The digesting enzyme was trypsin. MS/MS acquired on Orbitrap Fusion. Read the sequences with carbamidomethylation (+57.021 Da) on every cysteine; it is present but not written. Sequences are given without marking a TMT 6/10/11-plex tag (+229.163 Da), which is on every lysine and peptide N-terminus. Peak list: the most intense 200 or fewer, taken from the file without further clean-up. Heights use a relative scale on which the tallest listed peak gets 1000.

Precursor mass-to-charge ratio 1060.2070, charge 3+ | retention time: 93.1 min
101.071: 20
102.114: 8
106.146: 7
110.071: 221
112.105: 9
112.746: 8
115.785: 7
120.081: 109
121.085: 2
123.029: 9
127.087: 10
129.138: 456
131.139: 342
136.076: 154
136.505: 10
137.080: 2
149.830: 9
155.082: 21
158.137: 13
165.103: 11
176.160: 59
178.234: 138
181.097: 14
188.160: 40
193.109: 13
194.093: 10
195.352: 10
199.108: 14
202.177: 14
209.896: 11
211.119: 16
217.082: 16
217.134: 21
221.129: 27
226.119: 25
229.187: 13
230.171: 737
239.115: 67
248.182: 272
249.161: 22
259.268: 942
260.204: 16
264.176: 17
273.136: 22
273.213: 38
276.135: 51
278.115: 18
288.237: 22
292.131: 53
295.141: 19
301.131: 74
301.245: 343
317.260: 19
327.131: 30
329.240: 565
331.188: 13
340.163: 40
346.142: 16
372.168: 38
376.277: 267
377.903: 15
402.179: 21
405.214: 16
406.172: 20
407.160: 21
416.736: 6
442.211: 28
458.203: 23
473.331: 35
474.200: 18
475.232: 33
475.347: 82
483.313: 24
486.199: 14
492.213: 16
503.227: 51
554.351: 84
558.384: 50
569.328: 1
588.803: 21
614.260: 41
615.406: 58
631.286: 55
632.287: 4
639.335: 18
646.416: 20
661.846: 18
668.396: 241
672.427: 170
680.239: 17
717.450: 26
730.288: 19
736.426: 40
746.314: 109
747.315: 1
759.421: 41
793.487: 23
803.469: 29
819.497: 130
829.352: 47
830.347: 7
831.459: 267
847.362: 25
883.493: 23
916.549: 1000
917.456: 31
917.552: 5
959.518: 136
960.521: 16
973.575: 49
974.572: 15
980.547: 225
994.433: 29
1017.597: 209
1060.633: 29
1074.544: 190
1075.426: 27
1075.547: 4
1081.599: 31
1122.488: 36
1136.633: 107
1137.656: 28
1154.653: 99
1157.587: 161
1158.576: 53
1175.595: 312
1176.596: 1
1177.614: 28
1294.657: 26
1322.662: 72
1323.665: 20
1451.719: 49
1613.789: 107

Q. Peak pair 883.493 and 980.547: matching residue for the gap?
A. The observed gap, 97.054, agrees with the residue mass of proline (P), 97.053.

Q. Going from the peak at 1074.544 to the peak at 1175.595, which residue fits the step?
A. The interval measures 101.051 and matches threonine (T), residue mass 101.048.

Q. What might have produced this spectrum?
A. {"VPGANYQDTFQYLAYHTPFGGM[+15.9949]VK": "99%"}

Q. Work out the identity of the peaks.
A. 101.071 (imm Q), 110.071 (imm H), 120.081 (imm F), 121.085 (imm F 13C), 129.138 (tag reporter), 131.139 (tag reporter), 136.076 (imm Y), 137.080 (imm Y 13C), 226.119 (int PGA), 230.171 (cleaved tag), 301.245 (a1), 329.240 (b1), 340.163 (int PGAN), 372.168 (int AYH), 376.277 (y1), 402.179 (int YHT), 405.214 (int QYL), 406.172 (int NYQ), 407.160 (int YQD), 475.347 (y2), 483.313 (b3), 492.213 (int QDTF), 503.227 (int PGANY), 554.351 (b4), 558.384 (y3-CH4SO), 615.406 (y4-CH4SO), 631.286 (int PGANYQ), 632.287 (int PGANYQ 13C), 668.396 (b5), 672.427 (y5-CH4SO), 736.426 (y5), 803.469 (a6), 819.497 (y6-CH4SO), 831.459 (b6), 883.493 (y6), 916.549 (y7-CH4SO), 917.552 (y7-CH4SO 13C), 959.518 (b7), 960.521 (b7 13C), 980.547 (y7), 1017.597 (y8-CH4SO), 1074.544 (b8), 1075.547 (b8 13C), 1081.599 (y8), 1154.653 (y9-CH4SO), 1157.587 (b9-H2O), 1175.595 (b9), 1176.596 (b9 13C), 1322.662 (b10), 1323.665 (b10 13C), 1613.789 (b12)

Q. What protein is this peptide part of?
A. Polyketide biosynthesis 3-hydroxy-3-methylglutaryl-ACP synthase PksG (pksG, P40830), residues 235 to 258.

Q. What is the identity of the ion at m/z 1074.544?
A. m/z 1074.544 is assigned as b8, that is, the first 8 residues (VPGANYQD), charge 1+.

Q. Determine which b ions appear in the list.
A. b1, b3, b4, b5, b6, b7, b8, b9, b10 and b12.

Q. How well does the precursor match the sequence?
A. Using the theoretical m/z of 1060.2073, one obtains an error of -0.2 ppm.